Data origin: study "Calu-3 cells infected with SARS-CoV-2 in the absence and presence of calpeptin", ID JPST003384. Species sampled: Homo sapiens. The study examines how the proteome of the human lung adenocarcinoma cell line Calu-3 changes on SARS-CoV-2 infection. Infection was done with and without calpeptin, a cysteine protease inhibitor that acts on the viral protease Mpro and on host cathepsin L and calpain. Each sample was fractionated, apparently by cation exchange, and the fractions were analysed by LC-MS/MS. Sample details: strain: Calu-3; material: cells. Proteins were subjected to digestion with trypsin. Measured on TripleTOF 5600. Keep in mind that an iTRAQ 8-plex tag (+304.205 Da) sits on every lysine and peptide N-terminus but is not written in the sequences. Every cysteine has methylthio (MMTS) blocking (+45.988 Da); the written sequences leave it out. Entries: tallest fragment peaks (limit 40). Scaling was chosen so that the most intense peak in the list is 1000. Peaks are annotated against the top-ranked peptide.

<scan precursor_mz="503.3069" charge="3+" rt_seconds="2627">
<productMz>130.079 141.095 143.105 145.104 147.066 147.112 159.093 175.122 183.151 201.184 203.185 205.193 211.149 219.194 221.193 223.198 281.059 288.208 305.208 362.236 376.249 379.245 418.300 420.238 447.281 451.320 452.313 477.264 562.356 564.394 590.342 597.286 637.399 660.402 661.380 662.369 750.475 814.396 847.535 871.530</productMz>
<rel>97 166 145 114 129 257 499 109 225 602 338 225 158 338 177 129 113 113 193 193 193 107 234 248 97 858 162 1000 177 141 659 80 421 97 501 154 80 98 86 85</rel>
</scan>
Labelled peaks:
- y_1 +K, 451.320
- y_2 +W, 637.399
- y_3 +L, 750.475
- y_4 +P, 847.535
- b_1 +G, 362.236
- b_2 +D, 477.264
- b_3 +L, 590.342
- b_4 +A, 661.380
- b_6 +PL, 871.530
- a_3, 562.356
- Imm-W, 159.093
Best candidate: GDLAPLWK
Confidence in the match: 99%
Chemical formula: C57[13C]14H114N16[15N]2O17
Calculated mass: 1506.9020 Da
Precursor error: -2.1 ppm
Explained intensity: 47%
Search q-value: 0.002
Protein's organism: Homo sapiens
Neutral mass: 1506.899 Da